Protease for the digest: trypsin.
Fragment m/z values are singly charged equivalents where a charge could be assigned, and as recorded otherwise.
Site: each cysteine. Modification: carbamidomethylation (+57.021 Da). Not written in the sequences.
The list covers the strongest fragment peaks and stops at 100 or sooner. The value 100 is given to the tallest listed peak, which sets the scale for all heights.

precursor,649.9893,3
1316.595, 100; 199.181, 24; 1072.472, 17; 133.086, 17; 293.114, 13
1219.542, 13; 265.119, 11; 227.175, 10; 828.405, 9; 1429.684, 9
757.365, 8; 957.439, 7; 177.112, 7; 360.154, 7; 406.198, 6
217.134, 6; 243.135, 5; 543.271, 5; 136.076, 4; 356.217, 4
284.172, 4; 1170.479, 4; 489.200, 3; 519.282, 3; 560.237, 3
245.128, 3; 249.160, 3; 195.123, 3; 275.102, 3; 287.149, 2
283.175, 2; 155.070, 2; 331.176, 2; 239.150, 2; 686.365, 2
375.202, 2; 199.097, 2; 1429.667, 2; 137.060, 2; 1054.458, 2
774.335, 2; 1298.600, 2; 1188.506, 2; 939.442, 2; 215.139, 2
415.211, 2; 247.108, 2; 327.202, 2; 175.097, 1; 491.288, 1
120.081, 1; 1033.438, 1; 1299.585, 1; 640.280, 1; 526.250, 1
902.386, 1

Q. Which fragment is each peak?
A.
* 284.17 = y2+ +HK
* 415.21 = y3+ +M
* 543.27 = y4+ +Q
* 757.37 = y6+ +VD
* 828.41 = y7+ +A
* 957.44 = y8+ +E
* 1072.47 = y9+ +D
* 1219.54 = y10+ +F
* 1316.60 = y11+ +P
* 1429.68 = y12+ +L
* 227.18 = b2+ +II
* 356.22 = b3+ +E
* 519.28 = b4+ +Y
* 526.25 = y4-NH3+
* 939.44 = y8-H2O+
* 1054.46 = y9-H2O+
* 199.18 = a2+
* 491.29 = a4+
* 215.14 = int IE-CO
* 217.13 = int PF-CO
* 243.14 = int IE
* 245.13 = int PF
* 265.12 = int EY-CO
* 275.10 = int EY-H2O
* 293.11 = int EY
* 360.15 = int PFD
* 406.20 = int IEY
* 489.20 = int PFDE
* 560.24 = int PFDEA
* 120.08 = Imm-F
* 136.08 = Imm-Y

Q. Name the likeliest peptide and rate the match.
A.
1) IIEYLPFDEAVDQMHK (confidence 0.99)

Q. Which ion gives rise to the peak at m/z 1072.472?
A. m/z 1072.472 = y9+; the last 9 residues (DEAVDQMHK), charge 1+.

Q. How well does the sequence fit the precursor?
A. The calculated value is m/z 649.9889, and the resulting error is +0.7 ppm.

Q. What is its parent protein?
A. Bifunctional lysine-specific demethylase and histidyl-hydroxylase (LOC113505739, A0A7E5WU31, Trichoplusia ni), residues 430 to 445.